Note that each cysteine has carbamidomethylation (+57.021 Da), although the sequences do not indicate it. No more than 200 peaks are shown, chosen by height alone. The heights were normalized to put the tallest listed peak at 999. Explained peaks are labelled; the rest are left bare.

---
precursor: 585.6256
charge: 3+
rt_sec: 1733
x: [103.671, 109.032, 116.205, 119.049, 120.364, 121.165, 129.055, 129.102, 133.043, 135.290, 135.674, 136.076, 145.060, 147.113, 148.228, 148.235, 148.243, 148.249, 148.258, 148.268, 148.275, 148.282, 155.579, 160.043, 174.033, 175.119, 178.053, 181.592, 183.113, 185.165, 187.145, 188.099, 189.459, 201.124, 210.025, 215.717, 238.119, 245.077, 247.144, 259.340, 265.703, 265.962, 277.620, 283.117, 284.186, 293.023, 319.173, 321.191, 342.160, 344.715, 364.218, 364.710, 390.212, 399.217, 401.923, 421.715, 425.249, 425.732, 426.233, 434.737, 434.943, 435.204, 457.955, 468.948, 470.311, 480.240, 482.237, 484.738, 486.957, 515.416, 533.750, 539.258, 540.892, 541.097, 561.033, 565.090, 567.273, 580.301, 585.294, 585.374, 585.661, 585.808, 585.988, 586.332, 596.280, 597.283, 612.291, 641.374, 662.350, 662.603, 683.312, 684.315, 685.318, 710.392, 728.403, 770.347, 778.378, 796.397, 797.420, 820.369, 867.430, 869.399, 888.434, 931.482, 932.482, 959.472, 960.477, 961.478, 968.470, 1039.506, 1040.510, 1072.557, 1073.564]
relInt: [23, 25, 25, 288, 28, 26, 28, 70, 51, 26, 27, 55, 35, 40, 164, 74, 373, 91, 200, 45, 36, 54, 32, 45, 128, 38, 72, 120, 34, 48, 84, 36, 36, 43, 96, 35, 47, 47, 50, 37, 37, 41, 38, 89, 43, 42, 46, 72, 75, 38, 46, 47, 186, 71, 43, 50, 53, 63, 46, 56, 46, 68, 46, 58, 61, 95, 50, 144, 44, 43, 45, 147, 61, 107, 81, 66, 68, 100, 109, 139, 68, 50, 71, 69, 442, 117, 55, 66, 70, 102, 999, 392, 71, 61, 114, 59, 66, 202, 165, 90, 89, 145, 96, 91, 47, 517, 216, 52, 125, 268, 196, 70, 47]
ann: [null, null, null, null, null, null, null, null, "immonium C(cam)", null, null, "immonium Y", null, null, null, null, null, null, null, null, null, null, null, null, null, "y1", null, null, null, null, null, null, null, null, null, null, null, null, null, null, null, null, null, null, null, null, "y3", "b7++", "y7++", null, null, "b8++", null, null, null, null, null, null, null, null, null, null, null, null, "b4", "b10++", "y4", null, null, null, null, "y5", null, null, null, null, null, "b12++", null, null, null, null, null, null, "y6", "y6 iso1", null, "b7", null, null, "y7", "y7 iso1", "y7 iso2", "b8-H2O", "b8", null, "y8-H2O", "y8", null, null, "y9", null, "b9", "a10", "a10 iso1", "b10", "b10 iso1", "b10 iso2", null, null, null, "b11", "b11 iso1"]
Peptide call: RISIGGGSCAISGGYGSR
Posterior probability: 99%
Other possibilities: -
PTMs: only the fixed ones
Share of listed intensity explained: 42%
Cleavages seen: 11 of 17
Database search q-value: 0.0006

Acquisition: The digesting enzyme was trypsin. What were the spectra measured on? Orbitrap Eclipse.